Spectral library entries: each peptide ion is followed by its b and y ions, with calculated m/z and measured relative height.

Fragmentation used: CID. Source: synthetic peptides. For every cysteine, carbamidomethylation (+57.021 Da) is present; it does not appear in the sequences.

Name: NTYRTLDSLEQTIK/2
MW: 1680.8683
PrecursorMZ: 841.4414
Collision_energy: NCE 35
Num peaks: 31
260.20 2 y(2)
361.24 5 y(3)
409.73 2 y(7)^2+
432.71 1 b(7)^2+
476.23 1 b(8)^2+
489.30 9 y(4)
523.79 2 y(9)^2+
535.26 5 b(4)
574.31 1 y(10)^2+
597.29 4 b(10)^2+
618.35 6 y(5)
636.31 3 b(5)
652.36 3 y(11)^2+
661.32 4 b(11)^2+
711.85 12 b(12)^2+
731.43 3 y(6)
733.90 5 y(12)^2+
749.39 11 b(6)
768.39 2 b(13)^2+
784.42 6 y(13)^2+
818.46 80 y(7)
864.42 100 b(7)
933.49 8 y(8)
951.45 8 b(8)
1046.57 6 y(9)
1064.54 24 b(9)
1147.62 7 y(10)
1193.58 43 b(10)
1321.64 16 b(11)
1422.69 13 b(12)
1535.77 16 b(13)

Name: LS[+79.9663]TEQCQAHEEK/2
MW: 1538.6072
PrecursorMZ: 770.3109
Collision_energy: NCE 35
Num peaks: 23
276.16 12 y(2)
405.20 27 y(3)
511.18 7 b(4)
515.22 5 y(8)^2+
542.26 38 y(4)
568.22 3 b(9)^2+
579.75 8 y(9)^2+
613.29 28 y(5)
630.27 100 y(10)^2+
632.74 2 b(10)^2+
639.24 17 b(5)
697.26 23 b(11)^2+
713.77 14 y(11)^2+
741.35 17 y(6)
799.27 3 b(6)
901.38 43 y(7)
927.33 2 b(7)
998.36 4 b(8)
1029.44 28 y(8)
1135.42 14 b(9)
1158.48 7 y(9)
1264.47 11 b(10)
1393.51 11 b(11)

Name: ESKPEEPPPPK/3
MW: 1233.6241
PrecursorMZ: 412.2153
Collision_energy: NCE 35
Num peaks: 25
147.11 2 y(1)
171.11 2 y(3)^2+
217.08 12 b(2)
219.64 2 y(4)^2+
244.17 2 y(2)
268.17 100 y(5)^2+
286.14 2 b(5)^2+
332.69 5 y(6)^2+
341.22 23 y(3)
345.18 2 b(3)
350.66 33 b(6)^2+
397.21 9 y(7)^2+
399.19 21 b(7)^2+
438.27 30 y(4)
442.23 1 b(4)
445.73 2 y(8)^2+
447.71 3 b(8)^2+
496.24 5 b(9)^2+
509.78 42 y(9)^2+
535.32 40 y(5)
544.77 4 b(10)^2+
553.30 3 y(10)^2+
571.27 5 b(5)
664.37 2 y(6)
700.31 35 b(6)

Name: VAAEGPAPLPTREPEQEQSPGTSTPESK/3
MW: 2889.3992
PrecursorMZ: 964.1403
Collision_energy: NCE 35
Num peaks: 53
363.19 2 y(3)
371.19 4 b(4)
375.19 2 y(7)^2+
428.21 4 b(5)
460.24 13 y(4)
495.74 4 y(10)^2+
525.27 3 b(6)
559.77 2 y(11)^2+
561.29 4 y(5)
580.82 2 b(12)^2+
596.30 7 b(7)
624.29 4 y(12)^2+
645.35 4 b(13)^2+
648.32 5 y(6)
688.32 5 y(13)^2+
693.36 4 b(8)
749.37 4 y(7)
752.84 3 y(14)^2+
758.39 5 b(15)^2+
801.37 18 y(15)^2+
806.44 21 b(9)
822.42 13 b(16)^2+
865.89 1 y(16)^2+
886.94 20 b(17)^2+
903.49 49 b(10)
943.94 14 y(17)^2+
950.97 20 b(18)^2+
990.47 23 y(10)
994.49 27 b(19)^2+
1004.54 3 b(11)
1043.02 55 b(20)^2+
1071.53 5 b(21)^2+
1099.53 9 y(20)^2+
1118.53 10 y(11)
1122.05 4 b(22)^2+
1148.06 100 y(21)^2+
1160.64 3 b(12)
1165.57 4 b(23)^2+
1183.58 8 y(22)^2+
1216.09 14 b(24)^2+
1232.10 82 y(23)^2+
1247.57 6 y(12)
1260.61 73 y(24)^2+
1264.62 2 b(25)^2+
1289.68 8 b(13)
1325.14 9 y(25)^2+
1360.65 9 y(26)^2+
1372.65 4 b(27)^2+
1375.63 3 y(13)
1386.74 1 b(14)
1515.78 2 b(15)
1643.84 1 b(16)
1987.92 1 y(18)

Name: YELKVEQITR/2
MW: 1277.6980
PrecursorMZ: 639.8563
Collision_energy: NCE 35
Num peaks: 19
276.17 5 y(2)
293.11 32 b(2)
323.68 1 y(5)^2+
389.25 5 y(3)
406.20 11 b(3)
437.26 15 y(7)^2+
493.80 94 y(8)^2+
517.31 22 y(4)
534.29 6 b(4)
558.32 7 y(9)^2+
633.36 16 b(5)
646.35 38 y(5)
745.42 100 y(6)
762.40 7 b(6)
873.52 30 y(7)
890.46 2 b(7)
986.60 19 y(8)
1003.55 5 b(8)
1104.59 4 b(9)

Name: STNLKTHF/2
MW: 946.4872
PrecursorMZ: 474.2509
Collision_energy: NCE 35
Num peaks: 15
166.09 46 y(1)
189.09 15 b(2)
266.65 6 y(4)^2+
303.15 20 y(2)
323.18 2 b(6)^2+
380.21 52 y(6)^2+
391.71 100 b(7)^2+
404.19 20 y(3)
416.21 12 b(4)
430.73 31 y(7)^2+
532.29 31 y(4)
544.31 5 b(5)
645.37 28 y(5)
759.41 28 y(6)
782.42 52 b(7)

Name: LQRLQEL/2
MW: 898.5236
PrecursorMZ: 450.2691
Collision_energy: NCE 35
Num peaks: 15
132.10 3 y(1)
242.15 17 b(2)
261.14 10 y(2)
320.20 10 b(5)^2+
329.70 2 y(5)^2+
384.72 100 b(6)^2+
389.20 7 y(3)
393.73 7 y(6)^2+
398.25 16 b(3)
502.29 6 y(4)
511.34 16 b(4)
639.39 76 b(5)
658.39 36 y(5)
768.44 20 b(6)
786.45 9 y(6)

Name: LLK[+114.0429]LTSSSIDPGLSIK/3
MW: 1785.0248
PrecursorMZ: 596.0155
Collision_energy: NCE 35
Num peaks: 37
227.18 6 b(2)
260.20 2 y(2)
307.70 11 y(6)^2+
347.23 8 y(3)
365.21 8 y(7)^2+
385.74 3 b(6)^2+
421.75 7 y(8)^2+
429.26 9 b(7)^2+
460.31 4 y(4)
465.27 14 y(9)^2+
469.31 10 b(3)
472.77 6 b(8)^2+
508.78 11 y(10)^2+
517.33 5 y(5)
529.32 31 b(9)^2+
552.30 11 y(11)^2+
582.40 10 b(4)
586.83 74 b(10)^2+
614.39 78 y(6)
635.36 4 b(11)^2+
659.37 6 y(13)^2+
663.87 4 b(12)^2+
683.45 10 b(5)
720.41 6 b(13)^2+
729.41 100 y(7)
763.92 9 b(14)^2+
770.48 12 b(6)
780.44 66 y(14)^2+
820.47 3 b(15)^2+
836.98 4 y(15)^2+
842.50 24 y(8)
857.51 10 b(7)
929.53 11 y(9)
944.54 14 b(8)
1016.56 2 y(10)
1057.63 3 b(9)
1172.65 3 b(10)

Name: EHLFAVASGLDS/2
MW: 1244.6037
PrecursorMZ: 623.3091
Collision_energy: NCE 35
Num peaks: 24
221.08 9 y(2)
267.11 2 b(2)
334.16 1 y(3)
380.19 3 b(3)
391.18 7 y(4)
428.22 2 b(8)^2+
456.73 3 b(9)^2+
478.21 24 y(5)
513.27 19 b(10)^2+
527.26 7 b(4)
549.25 53 y(6)
558.79 13 y(11)^2+
570.79 100 b(11)^2+
598.30 14 b(5)
648.32 9 y(7)
697.37 77 b(6)
719.36 4 y(8)
768.40 43 b(7)
855.44 20 b(8)
866.43 2 y(9)
912.46 13 b(9)
979.51 1 y(10)
1025.54 32 b(10)
1140.57 2 b(11)

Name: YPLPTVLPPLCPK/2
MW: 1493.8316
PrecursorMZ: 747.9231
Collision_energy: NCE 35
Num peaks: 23
244.17 5 y(2)
261.12 9 b(2)
356.20 4 y(6)^2+
374.21 17 b(3)
404.20 3 y(3)
412.74 3 y(7)^2+
471.26 1 b(4)
561.32 21 y(10)^2+
572.31 2 b(5)
614.33 3 y(5)
617.87 15 y(11)^2+
666.39 3 y(12)^2+
671.38 8 b(6)
711.39 91 y(6)
784.46 21 b(7)
824.47 28 y(7)
881.51 1 b(8)
923.54 9 y(8)
1024.59 7 y(9)
1091.65 5 b(10)
1121.64 100 y(10)
1234.72 11 y(11)
1251.68 16 b(11)

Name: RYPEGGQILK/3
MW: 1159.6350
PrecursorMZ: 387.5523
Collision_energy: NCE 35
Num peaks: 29
130.60 1 y(2)^2+
147.11 30 y(1)
187.14 4 y(3)^2+
209.12 27 b(3)^2+
251.17 5 y(4)^2+
260.20 67 y(2)
273.64 100 b(4)^2+
279.68 10 y(5)^2+
302.15 26 b(5)^2+
308.19 66 y(6)^2+
320.17 58 b(2)
330.66 11 b(6)^2+
372.72 4 y(7)^2+
373.28 26 y(3)
394.69 4 b(7)^2+
417.22 3 b(3)
421.24 8 y(8)^2+
451.23 31 b(8)^2+
501.34 15 y(4)
502.77 2 y(9)^2+
507.77 68 b(9)^2+
546.27 39 b(4)
558.36 15 y(5)
603.29 20 b(5)
615.38 81 y(6)
660.31 2 b(6)
744.43 2 y(7)
788.37 2 b(7)
901.45 3 b(8)